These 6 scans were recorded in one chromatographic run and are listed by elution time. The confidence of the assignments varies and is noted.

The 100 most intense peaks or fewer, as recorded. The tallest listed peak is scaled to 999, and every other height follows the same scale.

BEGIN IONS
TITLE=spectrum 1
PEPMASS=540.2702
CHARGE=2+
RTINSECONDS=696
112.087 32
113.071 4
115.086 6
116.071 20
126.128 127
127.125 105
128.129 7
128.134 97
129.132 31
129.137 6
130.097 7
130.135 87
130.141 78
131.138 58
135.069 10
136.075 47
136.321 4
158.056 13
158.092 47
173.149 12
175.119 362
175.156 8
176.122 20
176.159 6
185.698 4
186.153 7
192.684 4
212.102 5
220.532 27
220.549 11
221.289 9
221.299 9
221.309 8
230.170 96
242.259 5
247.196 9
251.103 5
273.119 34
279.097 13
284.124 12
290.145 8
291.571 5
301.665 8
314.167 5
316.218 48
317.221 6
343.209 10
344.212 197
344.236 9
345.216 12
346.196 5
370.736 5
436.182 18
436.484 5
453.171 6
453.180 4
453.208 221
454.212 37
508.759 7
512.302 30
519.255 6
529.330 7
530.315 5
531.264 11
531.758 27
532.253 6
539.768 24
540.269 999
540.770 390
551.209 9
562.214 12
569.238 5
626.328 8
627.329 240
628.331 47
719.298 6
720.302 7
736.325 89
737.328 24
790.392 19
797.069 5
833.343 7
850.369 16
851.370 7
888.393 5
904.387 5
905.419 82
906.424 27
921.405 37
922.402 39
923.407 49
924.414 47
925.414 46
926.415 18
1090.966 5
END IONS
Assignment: [TMT6plex]-NPADYDR
Probability: 0.70
Could also be: nothing close
Ions assigned: 112.087: Imm-R-17 | 126.128: reporter | 127.125: reporter | 128.129: reporter | 128.134: reporter | 129.132: reporter | 129.137: reporter | 130.135: reporter | 130.141: reporter | 131.138: reporter | 136.075: Imm-Y | 158.092: y1-17 | 175.119: y1 | 176.122: y1 isotope | 230.170: whole tag | 251.103: internal-DY-28 | 273.119: y2-17 | 279.097: internal-DY | 284.124: internal-PAD | 290.145: y2 | 316.218: a1 | 317.221: a1 isotope | 344.212: b1 | 345.216: b1 isotope | 436.182: y3-17 | 453.208: y3 | 454.212: y3 isotope | 512.302: b3 | 531.264: precursor-18^2 | 531.758: precursor-17^2 | 540.269: precursor^2 | 540.770: precursor^2 isotope | 551.209: y4-17 | 562.214: internal-PADYD | 627.329: b4 | 628.331: b4 isotope | 719.298: y6-17 | 736.325: y6 | 737.328: y6 isotope | 790.392: b5 | 888.393: b6-17 | 905.419: b6 | 906.424: b6 isotope

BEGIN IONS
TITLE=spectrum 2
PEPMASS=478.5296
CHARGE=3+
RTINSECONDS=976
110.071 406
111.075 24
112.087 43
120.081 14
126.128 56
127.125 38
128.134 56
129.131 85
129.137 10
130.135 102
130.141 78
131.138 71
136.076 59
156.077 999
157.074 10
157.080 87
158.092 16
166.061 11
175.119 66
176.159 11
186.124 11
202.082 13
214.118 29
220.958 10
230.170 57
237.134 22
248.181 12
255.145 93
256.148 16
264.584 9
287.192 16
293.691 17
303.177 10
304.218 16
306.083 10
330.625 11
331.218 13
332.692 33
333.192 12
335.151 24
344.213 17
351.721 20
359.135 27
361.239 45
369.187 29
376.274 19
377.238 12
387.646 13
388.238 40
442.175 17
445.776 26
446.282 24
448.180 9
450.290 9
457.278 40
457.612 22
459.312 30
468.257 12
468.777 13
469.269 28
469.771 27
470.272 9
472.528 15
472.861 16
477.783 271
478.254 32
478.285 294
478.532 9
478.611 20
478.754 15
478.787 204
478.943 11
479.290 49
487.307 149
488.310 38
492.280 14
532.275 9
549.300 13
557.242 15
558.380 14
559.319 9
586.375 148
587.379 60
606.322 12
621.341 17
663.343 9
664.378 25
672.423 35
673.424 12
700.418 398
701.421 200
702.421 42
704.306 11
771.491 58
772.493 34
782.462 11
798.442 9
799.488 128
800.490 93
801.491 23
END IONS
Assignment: unassigned

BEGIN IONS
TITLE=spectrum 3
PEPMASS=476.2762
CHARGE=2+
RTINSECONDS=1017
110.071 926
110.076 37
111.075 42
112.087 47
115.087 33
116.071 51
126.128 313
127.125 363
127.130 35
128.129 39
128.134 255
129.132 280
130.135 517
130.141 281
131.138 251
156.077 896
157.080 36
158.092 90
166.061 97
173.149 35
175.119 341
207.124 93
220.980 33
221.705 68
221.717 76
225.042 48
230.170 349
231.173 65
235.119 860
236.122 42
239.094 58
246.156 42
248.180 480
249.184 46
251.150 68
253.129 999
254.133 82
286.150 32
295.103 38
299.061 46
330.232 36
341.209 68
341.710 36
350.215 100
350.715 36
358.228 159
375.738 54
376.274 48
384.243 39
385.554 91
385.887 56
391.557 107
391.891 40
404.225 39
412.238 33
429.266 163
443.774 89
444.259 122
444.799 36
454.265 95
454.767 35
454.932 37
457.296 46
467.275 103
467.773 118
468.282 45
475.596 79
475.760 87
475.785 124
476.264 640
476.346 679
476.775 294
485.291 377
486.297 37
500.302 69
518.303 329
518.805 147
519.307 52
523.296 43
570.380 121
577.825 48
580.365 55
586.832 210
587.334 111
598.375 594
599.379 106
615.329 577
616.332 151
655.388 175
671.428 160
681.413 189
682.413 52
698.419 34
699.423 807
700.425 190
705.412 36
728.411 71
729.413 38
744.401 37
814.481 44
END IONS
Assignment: none found

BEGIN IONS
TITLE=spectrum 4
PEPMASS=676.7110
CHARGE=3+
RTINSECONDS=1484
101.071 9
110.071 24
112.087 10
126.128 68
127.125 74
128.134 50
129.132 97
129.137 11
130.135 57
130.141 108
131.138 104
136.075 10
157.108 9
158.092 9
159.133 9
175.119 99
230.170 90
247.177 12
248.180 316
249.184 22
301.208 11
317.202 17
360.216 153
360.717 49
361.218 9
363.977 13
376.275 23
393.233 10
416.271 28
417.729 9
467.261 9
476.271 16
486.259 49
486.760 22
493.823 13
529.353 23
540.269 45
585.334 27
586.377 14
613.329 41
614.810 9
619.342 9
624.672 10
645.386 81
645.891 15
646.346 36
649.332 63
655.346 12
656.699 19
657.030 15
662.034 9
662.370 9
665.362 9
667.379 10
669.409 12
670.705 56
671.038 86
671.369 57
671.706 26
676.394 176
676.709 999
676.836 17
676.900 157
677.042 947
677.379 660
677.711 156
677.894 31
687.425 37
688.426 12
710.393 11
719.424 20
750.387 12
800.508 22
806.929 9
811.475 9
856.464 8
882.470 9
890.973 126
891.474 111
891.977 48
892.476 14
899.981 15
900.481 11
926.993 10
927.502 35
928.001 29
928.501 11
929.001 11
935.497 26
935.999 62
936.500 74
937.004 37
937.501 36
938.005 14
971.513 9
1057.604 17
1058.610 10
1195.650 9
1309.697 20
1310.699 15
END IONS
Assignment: none found

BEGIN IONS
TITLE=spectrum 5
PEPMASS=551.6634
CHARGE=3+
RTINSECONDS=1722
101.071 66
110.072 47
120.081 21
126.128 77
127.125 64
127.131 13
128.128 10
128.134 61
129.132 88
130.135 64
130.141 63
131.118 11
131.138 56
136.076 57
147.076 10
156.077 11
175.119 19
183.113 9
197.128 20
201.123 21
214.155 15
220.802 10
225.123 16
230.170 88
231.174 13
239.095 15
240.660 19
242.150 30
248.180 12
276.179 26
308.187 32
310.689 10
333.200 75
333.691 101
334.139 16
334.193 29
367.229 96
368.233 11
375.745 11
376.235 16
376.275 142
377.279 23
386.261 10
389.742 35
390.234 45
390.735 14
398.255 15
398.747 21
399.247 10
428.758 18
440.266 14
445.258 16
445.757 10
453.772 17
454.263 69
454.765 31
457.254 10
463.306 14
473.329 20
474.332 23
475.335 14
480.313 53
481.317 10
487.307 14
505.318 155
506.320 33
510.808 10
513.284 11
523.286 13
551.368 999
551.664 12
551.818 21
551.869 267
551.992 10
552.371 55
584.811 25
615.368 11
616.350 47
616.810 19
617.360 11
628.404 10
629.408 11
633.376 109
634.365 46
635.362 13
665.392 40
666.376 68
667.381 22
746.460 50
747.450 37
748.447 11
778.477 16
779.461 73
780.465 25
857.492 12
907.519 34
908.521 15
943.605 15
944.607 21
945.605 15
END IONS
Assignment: none found

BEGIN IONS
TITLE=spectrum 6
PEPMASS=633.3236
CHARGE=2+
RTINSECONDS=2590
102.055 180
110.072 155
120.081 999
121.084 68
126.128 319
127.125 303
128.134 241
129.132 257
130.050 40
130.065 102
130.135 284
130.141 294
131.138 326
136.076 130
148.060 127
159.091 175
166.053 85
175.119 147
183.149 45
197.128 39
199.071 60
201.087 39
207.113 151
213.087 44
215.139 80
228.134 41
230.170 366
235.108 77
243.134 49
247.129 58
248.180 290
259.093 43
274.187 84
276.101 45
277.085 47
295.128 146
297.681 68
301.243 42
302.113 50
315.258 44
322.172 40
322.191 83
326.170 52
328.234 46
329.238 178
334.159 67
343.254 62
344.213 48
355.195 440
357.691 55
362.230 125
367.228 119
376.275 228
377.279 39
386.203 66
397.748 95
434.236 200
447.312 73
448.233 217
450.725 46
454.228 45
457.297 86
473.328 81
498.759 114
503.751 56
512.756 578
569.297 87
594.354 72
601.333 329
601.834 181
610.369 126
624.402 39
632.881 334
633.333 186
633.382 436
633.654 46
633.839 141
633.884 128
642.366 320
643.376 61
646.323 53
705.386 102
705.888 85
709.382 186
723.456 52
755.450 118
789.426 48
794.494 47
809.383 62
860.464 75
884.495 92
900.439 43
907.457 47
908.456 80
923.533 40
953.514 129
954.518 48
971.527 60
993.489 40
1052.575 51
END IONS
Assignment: [TMT6plex]-VPTDIESFE
Probability: 0.60
Could also be: nothing close
Ions assigned: 102.055: Imm-E | 120.081: Imm-F | 121.084: Imm-F isotope | 126.128: reporter | 127.125: reporter | 128.134: reporter | 129.132: reporter | 130.050: y1-18 | 130.135: reporter | 130.141: reporter | 131.138: reporter | 148.060: y1 | 230.170: whole tag | 295.128: y2 | 301.243: a1 | 329.238: b1 | 642.366: b4 | 755.450: b5 | 884.495: b6 | 953.514: b7-18 | 954.518: b7-18 isotope | 971.527: b7

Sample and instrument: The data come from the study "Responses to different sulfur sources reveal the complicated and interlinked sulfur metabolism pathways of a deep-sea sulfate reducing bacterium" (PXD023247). Organism(s): Oceanidesulfovibrio marinus. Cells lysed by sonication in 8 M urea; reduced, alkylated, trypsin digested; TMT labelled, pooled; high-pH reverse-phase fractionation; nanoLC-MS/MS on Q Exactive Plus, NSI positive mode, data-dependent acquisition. The protease here was trypsin. Data were collected with HCD fragmentation on Q Exactive Plus.